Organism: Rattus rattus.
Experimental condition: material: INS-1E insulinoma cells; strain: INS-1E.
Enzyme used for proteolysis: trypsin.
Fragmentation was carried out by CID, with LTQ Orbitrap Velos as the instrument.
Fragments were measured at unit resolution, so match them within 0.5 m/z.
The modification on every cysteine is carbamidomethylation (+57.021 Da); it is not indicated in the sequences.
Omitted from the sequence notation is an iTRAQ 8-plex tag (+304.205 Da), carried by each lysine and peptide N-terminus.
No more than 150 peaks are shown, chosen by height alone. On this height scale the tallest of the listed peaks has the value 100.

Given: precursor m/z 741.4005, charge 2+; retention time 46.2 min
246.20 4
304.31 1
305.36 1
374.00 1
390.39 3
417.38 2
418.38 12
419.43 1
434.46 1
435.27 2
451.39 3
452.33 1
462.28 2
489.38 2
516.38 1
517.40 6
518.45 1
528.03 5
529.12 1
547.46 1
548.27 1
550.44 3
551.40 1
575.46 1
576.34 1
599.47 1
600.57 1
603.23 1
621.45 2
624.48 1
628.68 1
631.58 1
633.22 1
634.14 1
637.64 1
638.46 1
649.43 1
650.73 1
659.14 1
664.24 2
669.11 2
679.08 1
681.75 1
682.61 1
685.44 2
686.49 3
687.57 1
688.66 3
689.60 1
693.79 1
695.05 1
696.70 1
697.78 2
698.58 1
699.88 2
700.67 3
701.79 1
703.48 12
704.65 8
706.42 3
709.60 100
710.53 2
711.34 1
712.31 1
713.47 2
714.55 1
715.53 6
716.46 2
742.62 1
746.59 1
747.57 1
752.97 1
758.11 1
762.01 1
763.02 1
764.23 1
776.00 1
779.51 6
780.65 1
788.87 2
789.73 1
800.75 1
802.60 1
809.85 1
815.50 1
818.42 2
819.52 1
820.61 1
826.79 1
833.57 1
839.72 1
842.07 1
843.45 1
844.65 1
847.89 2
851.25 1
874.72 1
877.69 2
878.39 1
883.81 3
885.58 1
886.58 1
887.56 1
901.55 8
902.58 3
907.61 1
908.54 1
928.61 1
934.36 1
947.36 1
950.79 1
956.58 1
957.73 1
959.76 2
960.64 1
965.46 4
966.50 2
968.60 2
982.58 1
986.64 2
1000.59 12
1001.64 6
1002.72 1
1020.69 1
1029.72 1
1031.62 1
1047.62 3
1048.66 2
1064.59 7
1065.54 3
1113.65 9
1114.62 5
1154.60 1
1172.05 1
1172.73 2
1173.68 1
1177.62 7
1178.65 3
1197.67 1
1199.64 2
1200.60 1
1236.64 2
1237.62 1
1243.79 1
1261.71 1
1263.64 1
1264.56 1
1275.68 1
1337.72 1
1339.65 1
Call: LVM[Oxidation]DQISEAR (confident)
Modifications: oxidation on M3
Elemental formula: C55[13C]7H108N17[15N]O21S
Calculated monoisotopic mass: 1480.7862 Da
Precursor mass error: +0.1 ppm
Share of listed intensity explained: 21%
Neutral mass: 1480.786 Da
Residues whose order the peaks leave open: Q5-E8, A9-R10
Peak labels: 246.20 y2+, 390.39 a1+, 418.38 b1+, 419.43 b1+ 13C, 489.38 a2+, 517.40 b2+, 518.45 b2+ 13C, 685.44 y6-H2O+, 686.49 y6-NH3+, 687.57 y6-NH3+ 13C, 703.48 y6+, 779.51 b4+, 780.65 b4+ 13C, 818.42 y7+, 819.52 y7+ 13C, 965.46 y8+, 966.50 y8+ 13C, 1047.62 y9-NH3+, 1048.66 y9-NH3+ 13C, 1064.59 y9+, 1065.54 y9+ 13C, 1236.64 b8+, 1237.62 b8+ 13C